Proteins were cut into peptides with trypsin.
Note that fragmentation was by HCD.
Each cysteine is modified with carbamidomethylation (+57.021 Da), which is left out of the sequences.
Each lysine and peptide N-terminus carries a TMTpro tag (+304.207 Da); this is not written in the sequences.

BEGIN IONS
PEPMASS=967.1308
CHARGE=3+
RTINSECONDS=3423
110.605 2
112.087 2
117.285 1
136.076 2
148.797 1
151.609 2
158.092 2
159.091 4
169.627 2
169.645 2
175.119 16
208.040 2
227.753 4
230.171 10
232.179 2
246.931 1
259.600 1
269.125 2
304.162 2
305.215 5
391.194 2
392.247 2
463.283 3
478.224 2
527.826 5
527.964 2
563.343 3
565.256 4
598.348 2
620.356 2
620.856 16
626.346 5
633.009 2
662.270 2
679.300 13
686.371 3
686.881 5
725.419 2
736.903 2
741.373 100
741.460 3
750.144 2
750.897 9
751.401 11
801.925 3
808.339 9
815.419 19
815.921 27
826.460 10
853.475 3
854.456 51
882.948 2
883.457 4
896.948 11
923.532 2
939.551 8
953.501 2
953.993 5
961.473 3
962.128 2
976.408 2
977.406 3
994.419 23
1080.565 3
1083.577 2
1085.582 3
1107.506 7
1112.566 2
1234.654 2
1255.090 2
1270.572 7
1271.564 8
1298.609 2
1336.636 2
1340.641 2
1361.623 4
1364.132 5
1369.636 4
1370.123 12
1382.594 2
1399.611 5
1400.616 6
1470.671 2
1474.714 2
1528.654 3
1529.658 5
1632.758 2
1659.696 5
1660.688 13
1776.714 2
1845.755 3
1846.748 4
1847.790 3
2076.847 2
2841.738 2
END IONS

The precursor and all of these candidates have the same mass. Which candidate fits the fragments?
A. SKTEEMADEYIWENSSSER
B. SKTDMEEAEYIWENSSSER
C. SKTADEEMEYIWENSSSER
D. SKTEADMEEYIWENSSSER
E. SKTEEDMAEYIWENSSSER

Candidate D.

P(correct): 90%
Peak assignments: b9(2+) M+1 815.92, y8 994.42, b9(2+) 815.42, y1 175.12, b6(2+) 620.86, y6 679.30, b8(2+) M+1 751.40, b10(2+) 896.95, y7 808.34, b8(2+) 750.90, y10 M+1 1271.56, y9 1107.51, y10 1270.57, y11 M+1 1400.62, y13 1659.70, y12 M+1 1529.66, whole tag 305.22, b4(2+) 527.83, y11 1399.61, y15 M+1 1846.75, W immonium 159.09, y5 565.26, b5(2+) 563.34, y12 1528.65, b7(2+) 686.37, y15 1845.76, y8-NH3 977.41, y3 391.19, b1 392.25, y8-H2O 976.41, b17(2+) 1298.61, y6-NH3 662.27, y1-NH3 158.09, Y immonium 136.08, y4 478.22, y2 304.16, y11-NH3 1382.59, R-NH3 immonium 112.09, b11(2+) 953.50, b16(2+) 1255.09